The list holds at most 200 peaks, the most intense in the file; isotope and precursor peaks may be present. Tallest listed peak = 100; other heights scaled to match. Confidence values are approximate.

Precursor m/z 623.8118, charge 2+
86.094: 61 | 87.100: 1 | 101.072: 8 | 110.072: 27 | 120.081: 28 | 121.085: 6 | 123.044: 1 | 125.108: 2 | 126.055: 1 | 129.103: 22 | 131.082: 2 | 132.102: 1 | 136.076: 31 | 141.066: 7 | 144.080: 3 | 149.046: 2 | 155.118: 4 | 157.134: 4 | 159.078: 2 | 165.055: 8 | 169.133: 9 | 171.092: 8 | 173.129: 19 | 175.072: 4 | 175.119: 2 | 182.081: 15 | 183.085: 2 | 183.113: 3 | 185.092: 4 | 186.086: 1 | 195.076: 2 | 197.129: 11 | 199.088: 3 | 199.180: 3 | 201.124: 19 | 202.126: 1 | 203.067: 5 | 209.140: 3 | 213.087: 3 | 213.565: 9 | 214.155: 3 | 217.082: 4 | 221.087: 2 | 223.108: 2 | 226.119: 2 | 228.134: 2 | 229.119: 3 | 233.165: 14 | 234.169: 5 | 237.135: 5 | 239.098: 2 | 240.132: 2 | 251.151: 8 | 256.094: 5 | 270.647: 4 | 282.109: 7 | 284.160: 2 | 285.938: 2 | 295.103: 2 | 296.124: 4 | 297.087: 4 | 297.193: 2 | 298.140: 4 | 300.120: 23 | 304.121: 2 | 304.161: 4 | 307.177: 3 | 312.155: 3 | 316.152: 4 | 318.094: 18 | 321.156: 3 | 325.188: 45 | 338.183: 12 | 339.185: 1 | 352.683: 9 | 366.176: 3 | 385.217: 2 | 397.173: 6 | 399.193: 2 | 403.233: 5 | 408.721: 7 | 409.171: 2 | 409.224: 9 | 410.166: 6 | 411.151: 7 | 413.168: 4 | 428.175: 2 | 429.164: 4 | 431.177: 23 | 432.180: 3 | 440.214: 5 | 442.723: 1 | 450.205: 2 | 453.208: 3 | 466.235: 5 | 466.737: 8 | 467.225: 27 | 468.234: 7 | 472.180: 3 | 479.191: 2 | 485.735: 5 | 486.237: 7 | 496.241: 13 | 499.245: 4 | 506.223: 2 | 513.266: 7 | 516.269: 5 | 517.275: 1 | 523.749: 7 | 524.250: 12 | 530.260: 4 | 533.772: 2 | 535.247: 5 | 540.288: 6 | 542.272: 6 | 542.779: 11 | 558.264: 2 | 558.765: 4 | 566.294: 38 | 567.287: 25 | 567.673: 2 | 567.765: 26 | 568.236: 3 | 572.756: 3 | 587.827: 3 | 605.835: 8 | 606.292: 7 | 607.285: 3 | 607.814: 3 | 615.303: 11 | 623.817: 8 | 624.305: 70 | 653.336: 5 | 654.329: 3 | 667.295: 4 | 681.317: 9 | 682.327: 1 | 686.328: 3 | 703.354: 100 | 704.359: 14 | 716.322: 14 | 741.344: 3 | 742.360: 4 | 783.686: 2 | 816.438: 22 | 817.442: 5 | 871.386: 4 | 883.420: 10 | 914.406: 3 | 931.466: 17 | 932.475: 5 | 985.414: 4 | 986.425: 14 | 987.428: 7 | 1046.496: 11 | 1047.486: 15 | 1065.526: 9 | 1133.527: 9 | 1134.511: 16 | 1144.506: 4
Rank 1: LSDDLHVERY
Assignment confidence: 0.99
Modifications: none | Monoisotopic mass: 1245.5990 Da | Error: +8.1 ppm | Matched intensity: 43%
Peak annotations: imm(L/I) at 86.094; imm(H) at 110.072; imm(Y) at 136.076; a2 at 173.129; internal SD-CO at 175.072; y1 at 182.081; y1 isotope at 183.085; b2-H2O at 183.113; b2 at 201.124; b2 isotope at 202.126; internal SD at 203.067; internal HV-CO at 209.140; internal DL at 229.119; internal HV at 237.135; internal LH at 251.151; b3-H2O at 298.140; b3 at 316.152; internal SDD at 318.094; y2-NH3 at 321.156; y2 at 338.183; y2 isotope at 339.185; internal DLH at 366.176; internal VER at 385.217; y6 2+ at 408.721; b4-H2O at 413.168; b4 at 431.177; b4 isotope at 432.180; y3-NH3 at 450.205; y7 2+ at 466.235; y3 at 467.225; y8 2+ at 523.749; y9-H2O 2+ at 558.264; y4 at 566.294; b6 at 681.317; b6 isotope at 682.327; y5-NH3 at 686.328; y5 at 703.354; y5 isotope at 704.359; y6 at 816.438; y6 isotope at 817.442; y7 at 931.466; y7 isotope at 932.475; y8 at 1046.496; b9 at 1065.526; y9 at 1133.527

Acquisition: Species of origin: Homo sapiens. No protease was added before measurement. The instrument in this experiment was orbitrap.